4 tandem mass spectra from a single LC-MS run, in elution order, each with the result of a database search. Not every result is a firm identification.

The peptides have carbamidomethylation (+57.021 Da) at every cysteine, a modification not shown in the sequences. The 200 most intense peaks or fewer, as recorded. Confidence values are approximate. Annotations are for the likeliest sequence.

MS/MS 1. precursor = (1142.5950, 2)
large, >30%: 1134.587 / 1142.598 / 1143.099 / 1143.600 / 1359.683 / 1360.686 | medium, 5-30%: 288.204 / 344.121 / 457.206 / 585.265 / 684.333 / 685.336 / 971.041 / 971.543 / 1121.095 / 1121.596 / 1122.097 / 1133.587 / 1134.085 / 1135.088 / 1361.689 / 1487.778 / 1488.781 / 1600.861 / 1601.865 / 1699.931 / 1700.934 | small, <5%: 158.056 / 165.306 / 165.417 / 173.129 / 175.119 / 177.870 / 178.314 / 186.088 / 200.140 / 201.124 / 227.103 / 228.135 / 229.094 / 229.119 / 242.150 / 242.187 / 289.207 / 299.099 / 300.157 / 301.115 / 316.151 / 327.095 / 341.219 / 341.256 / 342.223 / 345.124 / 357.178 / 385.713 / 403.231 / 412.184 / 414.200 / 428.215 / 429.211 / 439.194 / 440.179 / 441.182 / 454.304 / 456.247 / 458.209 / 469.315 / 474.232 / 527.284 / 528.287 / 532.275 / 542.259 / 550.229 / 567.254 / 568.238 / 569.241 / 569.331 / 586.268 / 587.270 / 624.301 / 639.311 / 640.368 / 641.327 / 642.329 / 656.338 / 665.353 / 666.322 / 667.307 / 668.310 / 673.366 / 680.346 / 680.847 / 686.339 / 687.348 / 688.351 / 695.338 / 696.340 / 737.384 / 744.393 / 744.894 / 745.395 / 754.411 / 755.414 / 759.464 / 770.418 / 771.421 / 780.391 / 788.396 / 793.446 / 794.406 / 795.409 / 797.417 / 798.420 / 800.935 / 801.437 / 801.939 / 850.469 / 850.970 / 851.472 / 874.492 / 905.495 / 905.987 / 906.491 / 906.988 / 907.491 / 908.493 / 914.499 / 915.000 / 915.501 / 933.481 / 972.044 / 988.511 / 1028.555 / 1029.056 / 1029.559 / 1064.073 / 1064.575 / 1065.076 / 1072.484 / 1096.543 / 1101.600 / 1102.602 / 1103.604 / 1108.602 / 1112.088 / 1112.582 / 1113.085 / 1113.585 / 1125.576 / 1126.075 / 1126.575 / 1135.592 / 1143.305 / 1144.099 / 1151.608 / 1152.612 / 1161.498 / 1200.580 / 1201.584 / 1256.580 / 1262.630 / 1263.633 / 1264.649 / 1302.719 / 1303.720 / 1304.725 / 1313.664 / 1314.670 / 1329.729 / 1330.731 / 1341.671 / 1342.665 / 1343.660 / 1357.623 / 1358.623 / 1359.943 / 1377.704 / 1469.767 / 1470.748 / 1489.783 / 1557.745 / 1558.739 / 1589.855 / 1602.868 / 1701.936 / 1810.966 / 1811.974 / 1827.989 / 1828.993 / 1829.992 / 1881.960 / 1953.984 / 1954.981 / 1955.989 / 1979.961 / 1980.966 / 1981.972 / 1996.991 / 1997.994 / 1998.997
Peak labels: 158.056 = b1+; 175.119 = y1+; 200.140 = internal-QV-CO; 201.124 = internal-DL-CO; 227.103 = internal-PE; 228.135 = internal-QV; 229.094 = b2+; 229.119 = internal-DL; 242.150 = internal-LQ; 242.187 = internal-LK; 288.204 = y2+; 289.207 = y2+ M+1; 300.157 = internal-ADL; 327.095 = b3-NH3+; 341.219 = internal-LQV; 341.256 = internal-VLK; 342.223 = internal-LQV M+1; 344.121 = b3+; 345.124 = b3+ M+1; 357.178 = internal-DLQ; 403.231 = y3+; 428.215 = internal-ADLQ; 429.211 = a4+; 439.194 = b4-H2O+; 440.179 = b4-NH3+; 441.182 = b4-NH3+ M+1; 454.304 = internal-LQVL; 456.247 = internal-DLQV; 457.206 = b4+; 458.209 = b4+ M+1; 469.315 = internal-QVLK; 532.275 = y4+; 567.254 = b5-H2O+; 568.238 = b5-NH3+; 569.241 = b5-NH3+ M+1; 585.265 = b5+; 586.268 = b5+ M+1; 587.270 = b5+ M+2; 656.338 = a6+; 665.353 = internal-PEPELV; 666.322 = b6-H2O+; 667.307 = b6-NH3+; 668.310 = b6-NH3+ M+1; 680.346 = y11++; 680.847 = y11++ M+1; 684.333 = b6+; 685.336 = b6+ M+1; 686.339 = b6+ M+2; 695.338 = y5+; 696.340 = y5+ M+1; 737.384 = b13-NH3++; 744.393 = y12++; 744.894 = y12++ M+1; 745.395 = y12++ M+2; 780.391 = b7-NH3+; 794.406 = y6+; 795.409 = y6+ M+1; 797.417 = b7+; 798.420 = b7+ M+1; 800.935 = y13++; 801.437 = y13++ M+1; 801.939 = y13++ M+2; 850.469 = y14++; 850.970 = y14++ M+1; 851.472 = y14++ M+2; 905.495 = y15-H2O++; 905.987 = y15-NH3++; 906.491 = y15-NH3++ M+1; 906.988 = y15-NH3++ M+2; 907.491 = y7+; 908.493 = y7+ M+1; 914.499 = y15++; 915.000 = y15++ M+1; 915.501 = y15++ M+2; 971.041 = y16++; 971.543 = y16++ M+1; 972.044 = y16++ M+2; 1028.555 = y17++; 1029.056 = y17++ M+1; 1029.559 = y17++ M+2; 1064.073 = y18++; 1064.575 = y18++ M+1; 1065.076 = y18++ M+2; 1133.587 = y9+; 1134.085 = prec-NH3++; 1134.587 = b10-NH3+; 1135.592 = b10-NH3+ M+1; 1142.598 = prec++; 1143.099 = prec++ M+1; 1143.600 = prec++ M+2; 1144.099 = prec++ M+3; 1151.608 = b10+; 1152.612 = b10+ M+1; 1262.630 = y10+; 1263.633 = y10+ M+1; 1341.671 = y11-H2O+; 1342.665 = y11-H2O+ M+1; 1343.660 = y11-H2O+ M+2; 1359.683 = y11+; 1360.686 = y11+ M+1; 1361.689 = y11+ M+2; 1377.704 = b12+; 1469.767 = y12-H2O+; 1470.748 = y12-NH3+; 1487.778 = y12+; 1488.781 = y12+ M+1; 1489.783 = y12+ M+2; 1589.855 = b14+; 1600.861 = y13+; 1601.865 = y13+ M+1; 1602.868 = y13+ M+2; 1699.931 = y14+; 1700.934 = y14+ M+1; 1701.936 = y14+ M+2; 1810.966 = y15-NH3+; 1811.974 = y15-NH3+ M+1; 1827.989 = y15+; 1828.993 = y15+ M+1; 1829.992 = y15+ M+2; 1881.960 = b16+; 1979.961 = b17-NH3+; 1980.966 = b17-NH3+ M+1; 1981.972 = b17-NH3+ M+2; 1996.991 = b17+; 1997.994 = b17+ M+1; 1998.997 = b17+ M+2
Potential peptides:
- [Carbamyl]-NADLQVLKPEPELVYEDLR (prob. 80%)
- something else (prob. 20%)

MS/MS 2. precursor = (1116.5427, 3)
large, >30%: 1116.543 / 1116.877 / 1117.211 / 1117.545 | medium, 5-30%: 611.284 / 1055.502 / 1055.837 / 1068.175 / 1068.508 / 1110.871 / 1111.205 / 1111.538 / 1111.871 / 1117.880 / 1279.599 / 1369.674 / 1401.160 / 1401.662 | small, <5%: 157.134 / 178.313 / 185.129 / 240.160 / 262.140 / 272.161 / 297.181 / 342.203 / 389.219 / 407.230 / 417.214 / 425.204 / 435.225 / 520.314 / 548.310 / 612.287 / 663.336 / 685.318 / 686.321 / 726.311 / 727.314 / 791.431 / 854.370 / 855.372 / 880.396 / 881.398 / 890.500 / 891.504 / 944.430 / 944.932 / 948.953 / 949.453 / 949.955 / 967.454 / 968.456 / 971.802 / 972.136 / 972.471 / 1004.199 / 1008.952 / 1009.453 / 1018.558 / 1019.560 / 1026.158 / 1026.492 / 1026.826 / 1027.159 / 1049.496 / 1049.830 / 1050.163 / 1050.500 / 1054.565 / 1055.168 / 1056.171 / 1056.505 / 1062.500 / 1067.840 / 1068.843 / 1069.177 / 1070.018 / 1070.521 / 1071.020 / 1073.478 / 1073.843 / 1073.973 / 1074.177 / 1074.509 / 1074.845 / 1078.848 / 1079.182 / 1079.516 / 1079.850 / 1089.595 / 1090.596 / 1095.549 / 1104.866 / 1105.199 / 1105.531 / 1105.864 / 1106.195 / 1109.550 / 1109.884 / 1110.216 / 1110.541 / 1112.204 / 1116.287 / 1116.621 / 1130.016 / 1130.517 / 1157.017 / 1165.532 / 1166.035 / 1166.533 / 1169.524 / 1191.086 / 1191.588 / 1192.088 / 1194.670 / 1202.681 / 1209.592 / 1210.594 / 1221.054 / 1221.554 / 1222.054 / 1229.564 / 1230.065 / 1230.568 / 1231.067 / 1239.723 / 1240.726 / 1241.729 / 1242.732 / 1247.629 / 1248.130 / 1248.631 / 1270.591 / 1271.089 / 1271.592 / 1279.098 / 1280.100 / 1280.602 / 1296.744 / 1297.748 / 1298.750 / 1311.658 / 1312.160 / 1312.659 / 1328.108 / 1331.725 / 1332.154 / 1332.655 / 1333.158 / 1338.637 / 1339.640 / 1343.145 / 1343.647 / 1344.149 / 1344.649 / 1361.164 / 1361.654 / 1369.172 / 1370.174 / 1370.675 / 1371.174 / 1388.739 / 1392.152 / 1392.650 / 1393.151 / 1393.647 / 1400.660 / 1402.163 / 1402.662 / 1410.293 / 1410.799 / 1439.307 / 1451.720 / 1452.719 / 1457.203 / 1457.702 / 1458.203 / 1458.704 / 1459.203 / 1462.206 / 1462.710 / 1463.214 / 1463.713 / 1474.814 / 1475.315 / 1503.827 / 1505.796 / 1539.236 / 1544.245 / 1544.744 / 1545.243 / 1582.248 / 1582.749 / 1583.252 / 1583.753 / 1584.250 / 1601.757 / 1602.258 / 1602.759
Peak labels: 157.134 = a2+; 185.129 = b2+; 262.140 = y2+; 272.161 = b3+; 407.230 = a4+; 417.214 = b4-H2O+; 425.204 = y3+; 435.225 = b4+; 520.314 = a5+; 548.310 = b5+; 611.284 = y4+; 612.287 = y4+ M+1; 663.336 = b6+; 726.311 = y5+; 727.314 = y5+ M+1; 791.431 = b7+; 854.370 = y6+; 855.372 = y6+ M+1; 890.500 = b8+; 891.504 = b8+ M+1; 944.430 = y15++; 944.932 = y15++ M+1; 948.953 = b17++; 949.453 = b17++ M+1; 949.955 = b17++ M+2; 967.454 = y7+; 968.456 = y7+ M+1; 1008.952 = y16++; 1009.453 = y16++ M+1; 1018.558 = b9+; 1019.560 = b9+ M+1; 1026.158 = y25+++; 1026.492 = y25+++ M+1; 1026.826 = y25+++ M+2; 1027.159 = y25+++ M+3; 1055.168 = y26+++; 1055.502 = y26+++ M+1; 1055.837 = y26+++ M+2; 1056.171 = y26+++ M+3; 1070.018 = b19++; 1070.521 = b19++ M+1; 1071.020 = b19++ M+2; 1073.478 = y17++; 1073.973 = y17++ M+1; 1078.848 = y27+++; 1079.182 = y27+++ M+1; 1079.516 = y27+++ M+2; 1079.850 = y27+++ M+3; 1089.595 = b10+; 1090.596 = b10+ M+1; 1095.549 = y8+; 1110.541 = prec-H2O+++; 1110.871 = prec-NH3+++; 1111.205 = prec-NH3+++ M+1; 1111.538 = prec-NH3+++ M+2; 1111.871 = prec-NH3+++ M+3; 1116.543 = prec+++; 1116.877 = prec+++ M+1; 1117.211 = prec+++ M+2; 1117.545 = prec+++ M+3; 1130.016 = y18++; 1130.517 = y18++ M+1; 1157.017 = y19-NH3++; 1165.532 = y19++; 1166.035 = y19++ M+1; 1166.533 = y19++ M+2; 1191.086 = b21++; 1191.588 = y9-H2O+; 1202.681 = b11+; 1209.592 = y9+; 1210.594 = y9+ M+1; 1221.054 = y20-NH3++; 1221.554 = y20-NH3++ M+1; 1222.054 = y20-NH3++ M+2; 1229.564 = y20++; 1230.065 = y20++ M+1; 1230.568 = y20++ M+2; 1231.067 = y20++ M+3; 1247.629 = b22++; 1248.130 = b22++ M+1; 1248.631 = b22++ M+2; 1270.591 = y21-NH3++; 1271.089 = y21-NH3++ M+1; 1271.592 = y21-NH3++ M+2; 1279.098 = y21++; 1279.599 = y21++ M+1; 1280.100 = y21++ M+2; 1280.602 = y21++ M+3; 1311.658 = b23++; 1312.160 = b23++ M+1; 1312.659 = b23++ M+2; 1331.725 = b12+; 1338.637 = y10+; 1339.640 = y10+ M+1; 1343.145 = y22++; 1343.647 = y22++ M+1; 1344.149 = y22++ M+2; 1344.649 = y22++ M+3; 1369.172 = b24++; 1369.674 = b24++ M+1; 1370.174 = b24++ M+2; 1370.675 = b24++ M+3; 1392.152 = y23-NH3++; 1392.650 = y23-NH3++ M+1; 1393.151 = y23-NH3++ M+2; 1393.647 = y23-NH3++ M+3; 1400.660 = y23++; 1401.160 = y23++ M+1; 1401.662 = y23++ M+2; 1402.163 = y23++ M+3; 1451.720 = y11+; 1452.719 = y11+ M+1; 1457.203 = y24++; 1457.702 = y24++ M+1; 1458.203 = y24++ M+2; 1458.704 = y24++ M+3; 1462.206 = b25++; 1462.710 = b25++ M+1; 1463.214 = b25++ M+2; 1463.713 = b25++ M+3; 1582.248 = y26++; 1582.749 = y26++ M+1; 1583.252 = y26++ M+2; 1583.753 = y26++ M+3
Potential peptides:
- LASYLDKVQALEEANNDLENKIQDWYDK and a sodium ion in place of a proton (+21.982 Da), position not fixed by the fragments (prob. 90%)

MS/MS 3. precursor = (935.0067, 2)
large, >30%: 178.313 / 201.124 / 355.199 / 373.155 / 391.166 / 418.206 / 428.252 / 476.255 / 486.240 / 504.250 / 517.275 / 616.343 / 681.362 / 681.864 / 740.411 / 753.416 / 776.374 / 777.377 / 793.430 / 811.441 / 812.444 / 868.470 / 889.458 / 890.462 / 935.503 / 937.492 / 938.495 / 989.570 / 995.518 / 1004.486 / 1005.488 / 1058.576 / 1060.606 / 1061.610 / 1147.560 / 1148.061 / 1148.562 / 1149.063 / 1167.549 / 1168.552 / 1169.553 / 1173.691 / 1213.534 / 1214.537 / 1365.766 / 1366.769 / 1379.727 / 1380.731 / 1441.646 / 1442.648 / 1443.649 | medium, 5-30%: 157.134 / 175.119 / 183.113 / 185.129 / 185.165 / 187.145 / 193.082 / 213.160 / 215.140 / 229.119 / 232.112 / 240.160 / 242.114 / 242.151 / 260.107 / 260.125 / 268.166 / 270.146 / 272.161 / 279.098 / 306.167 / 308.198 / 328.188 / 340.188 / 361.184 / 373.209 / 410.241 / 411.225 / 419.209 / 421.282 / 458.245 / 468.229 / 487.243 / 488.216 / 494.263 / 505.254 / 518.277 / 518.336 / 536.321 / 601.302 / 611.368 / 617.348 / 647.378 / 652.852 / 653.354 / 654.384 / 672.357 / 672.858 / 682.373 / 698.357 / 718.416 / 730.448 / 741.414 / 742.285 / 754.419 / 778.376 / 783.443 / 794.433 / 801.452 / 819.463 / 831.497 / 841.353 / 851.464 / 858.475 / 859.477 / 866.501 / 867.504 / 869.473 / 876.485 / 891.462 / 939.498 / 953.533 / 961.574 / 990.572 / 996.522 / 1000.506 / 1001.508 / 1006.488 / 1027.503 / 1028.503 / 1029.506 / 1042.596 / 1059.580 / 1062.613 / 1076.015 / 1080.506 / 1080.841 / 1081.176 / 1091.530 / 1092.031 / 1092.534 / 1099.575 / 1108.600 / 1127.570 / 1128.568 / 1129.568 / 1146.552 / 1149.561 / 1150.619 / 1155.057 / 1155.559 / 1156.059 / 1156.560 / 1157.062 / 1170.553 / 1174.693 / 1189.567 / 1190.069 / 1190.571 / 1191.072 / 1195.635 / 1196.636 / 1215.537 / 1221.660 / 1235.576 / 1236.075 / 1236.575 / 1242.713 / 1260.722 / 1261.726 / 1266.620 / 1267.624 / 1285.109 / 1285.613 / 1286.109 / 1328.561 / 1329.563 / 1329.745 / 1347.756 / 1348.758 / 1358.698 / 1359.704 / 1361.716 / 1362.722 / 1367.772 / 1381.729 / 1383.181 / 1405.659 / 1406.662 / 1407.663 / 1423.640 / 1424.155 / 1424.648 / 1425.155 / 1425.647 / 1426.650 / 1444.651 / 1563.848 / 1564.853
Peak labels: 187.145 = a2+; 193.082 = y2+; 215.140 = b2+; 242.114 = internal-TGT-H2O; 242.151 = internal-GLA; 260.125 = internal-TGT; 272.161 = b3+; 306.167 = y3+; 308.198 = internal-PPL; 340.188 = internal-PLE; 355.199 = b4-H2O+; 373.209 = b4+; 391.166 = internal-TGTM; 411.225 = internal-PLEA; 421.282 = internal-PLPL; 476.255 = a5+; 486.240 = b5-H2O+; 487.243 = b5-H2O+ M+1; 504.250 = b5+; 505.254 = b5+ M+1; 518.336 = internal-PPLPL; 601.302 = b6+; 647.378 = internal-PPLPLE; 698.357 = b7+; 783.443 = a8+; 793.430 = b8-H2O+; 794.433 = b8-H2O+ M+1; 811.441 = b8+; 812.444 = b8+ M+1; 1058.576 = y11+; 1059.580 = y11+ M+1; 1150.619 = b11+; 1221.660 = b12+; 1347.756 = y14-H2O+; 1348.758 = y14-H2O+ M+1; 1361.716 = b14-H2O+; 1362.722 = b14-H2O+ M+1; 1365.766 = y14+; 1366.769 = y14+ M+1; 1367.772 = y14+ M+2; 1379.727 = b14+; 1380.731 = b14+ M+1; 1381.729 = b14+ M+2; 1563.848 = b16+; 1564.853 = b16+ M+1
Potential peptides:
- ITGTMPPLPLEATGLALSS (prob. 99%)
Calculated monoisotopic mass: 1867.9965 Da; Error: +1.3 ppm; Cleavages seen: 12 of 18

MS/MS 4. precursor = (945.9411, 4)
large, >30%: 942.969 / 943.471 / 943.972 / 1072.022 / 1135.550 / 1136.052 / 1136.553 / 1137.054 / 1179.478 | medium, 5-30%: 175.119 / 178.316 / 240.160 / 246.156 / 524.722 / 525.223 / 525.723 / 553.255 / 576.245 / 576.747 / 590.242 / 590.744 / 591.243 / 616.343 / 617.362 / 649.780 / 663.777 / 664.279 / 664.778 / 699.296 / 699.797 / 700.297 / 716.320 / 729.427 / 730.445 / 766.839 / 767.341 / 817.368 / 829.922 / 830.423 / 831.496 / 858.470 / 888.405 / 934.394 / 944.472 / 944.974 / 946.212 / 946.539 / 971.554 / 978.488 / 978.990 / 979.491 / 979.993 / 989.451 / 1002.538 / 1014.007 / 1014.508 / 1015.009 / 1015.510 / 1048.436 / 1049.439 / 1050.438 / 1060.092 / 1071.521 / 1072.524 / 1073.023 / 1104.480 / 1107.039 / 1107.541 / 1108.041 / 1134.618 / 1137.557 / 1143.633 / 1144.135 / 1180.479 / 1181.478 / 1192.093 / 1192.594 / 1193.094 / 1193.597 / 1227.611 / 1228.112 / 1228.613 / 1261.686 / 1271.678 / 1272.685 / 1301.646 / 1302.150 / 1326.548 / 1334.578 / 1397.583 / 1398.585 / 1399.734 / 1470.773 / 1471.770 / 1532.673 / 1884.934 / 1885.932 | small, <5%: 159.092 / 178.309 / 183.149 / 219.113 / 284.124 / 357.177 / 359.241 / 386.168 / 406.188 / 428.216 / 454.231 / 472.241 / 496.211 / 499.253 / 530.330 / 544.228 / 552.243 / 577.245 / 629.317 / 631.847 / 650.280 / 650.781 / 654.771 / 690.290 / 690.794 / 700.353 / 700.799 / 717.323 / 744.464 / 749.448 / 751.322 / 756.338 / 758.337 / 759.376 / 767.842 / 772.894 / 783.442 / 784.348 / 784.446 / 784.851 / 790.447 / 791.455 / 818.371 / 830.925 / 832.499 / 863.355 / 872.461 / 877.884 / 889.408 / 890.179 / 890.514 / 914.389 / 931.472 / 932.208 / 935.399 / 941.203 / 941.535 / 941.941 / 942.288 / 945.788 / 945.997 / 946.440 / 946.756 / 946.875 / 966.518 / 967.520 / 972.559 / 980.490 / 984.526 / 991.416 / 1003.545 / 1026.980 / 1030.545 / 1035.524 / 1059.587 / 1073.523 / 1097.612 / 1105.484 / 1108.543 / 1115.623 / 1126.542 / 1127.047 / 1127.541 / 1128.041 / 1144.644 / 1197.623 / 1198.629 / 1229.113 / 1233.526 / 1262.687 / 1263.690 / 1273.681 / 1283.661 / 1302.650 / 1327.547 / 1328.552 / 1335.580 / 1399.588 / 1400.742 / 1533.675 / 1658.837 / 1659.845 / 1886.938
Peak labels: 175.119 = y1+; 219.113 = internal-FA; 246.156 = y2+; 284.124 = internal-PEG; 357.177 = internal-LGAD; 359.241 = y3+; 496.211 = b9++; 524.722 = b10++; 525.223 = b10++ M+1; 525.723 = b10++ M+2; 590.242 = b11++; 590.744 = b11++ M+1; 591.243 = b11++ M+2; 616.343 = y6+; 654.771 = b12-H2O++; 663.777 = b12++; 664.279 = b12++ M+1; 664.778 = b12++ M+2; 690.290 = b13-H2O++; 690.794 = b13-H2O++ M+1; 699.296 = b13++; 699.797 = b13++ M+1; 700.297 = b13++ M+2; 700.799 = b13++ M+3; 729.427 = y7+; 784.348 = b15++; 784.851 = b15++ M+1; 829.922 = y15++; 830.423 = y15++ M+1; 830.925 = y15++ M+2; 858.470 = y8+; 863.355 = b7+; 934.394 = b8+; 935.399 = b8+ M+1; 942.969 = y17++; 943.471 = y17++ M+1; 943.972 = y17++ M+2; 944.472 = y17++ M+3; 971.554 = y9+; 972.559 = y9+ M+1; 978.488 = y18++; 978.990 = y18++ M+1; 979.491 = y18++ M+2; 979.993 = y18++ M+3; 991.416 = b9+; 1014.007 = y19++; 1014.508 = y19++ M+1; 1015.009 = y19++ M+2; 1015.510 = y19++ M+3; 1048.436 = b10+; 1049.439 = b10+ M+1; 1050.438 = b10+ M+2; 1071.521 = y20++; 1072.022 = y20++ M+1; 1072.524 = y20++ M+2; 1073.023 = y20++ M+3; 1107.039 = y21++; 1107.541 = y21++ M+1; 1108.041 = y21++ M+2; 1108.543 = y21++ M+3; 1126.542 = y22-H2O++; 1127.047 = y22-H2O++ M+1; 1127.541 = y22-H2O++ M+2; 1128.041 = y22-H2O++ M+3; 1134.618 = y10+; 1135.550 = y22++; 1136.052 = y22++ M+1; 1136.553 = y22++ M+2; 1137.054 = y22++ M+3; 1179.478 = b11+; 1180.479 = b11+ M+1; 1181.478 = b11+ M+2; 1192.093 = y23++; 1192.594 = y23++ M+1; 1193.094 = y23++ M+2; 1193.597 = y23++ M+3; 1227.611 = y24++; 1228.112 = y24++ M+1; 1228.613 = y24++ M+2; 1229.113 = y24++ M+3; 1271.678 = y11+; 1272.685 = y11+ M+1; 1273.681 = y11+ M+2; 1326.548 = b12+; 1327.547 = b12+ M+1; 1328.552 = b12+ M+2; 1397.583 = b13+; 1398.585 = b13+ M+1; 1399.588 = b13+ M+2; 1399.734 = y12+; 1400.742 = y12+ M+1; 1470.773 = y13+; 1471.770 = y13+ M+1; 1658.837 = y15+; 1659.845 = y15+ M+1; 1884.934 = y17+; 1885.932 = y17+ M+1; 1886.938 = y17+ M+2
Potential peptides:
- M[Oxidation]GHLTCFAGGMFALGADAAPEGMAQHYLELGAEIAR with an M+1 precursor (prob. 98%)
Calculated monoisotopic mass: 3778.7364 Da; Cleavages seen: 25 of 35

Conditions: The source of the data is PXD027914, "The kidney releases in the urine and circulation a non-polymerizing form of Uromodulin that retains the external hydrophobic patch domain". The sample analysed here came from Homo sapiens. Sample details: method: Orbitrap Fusion Lumos, trypsin digest, EThcD. Proteolysis was carried out with trypsin. MS/MS fragmentation: HCD.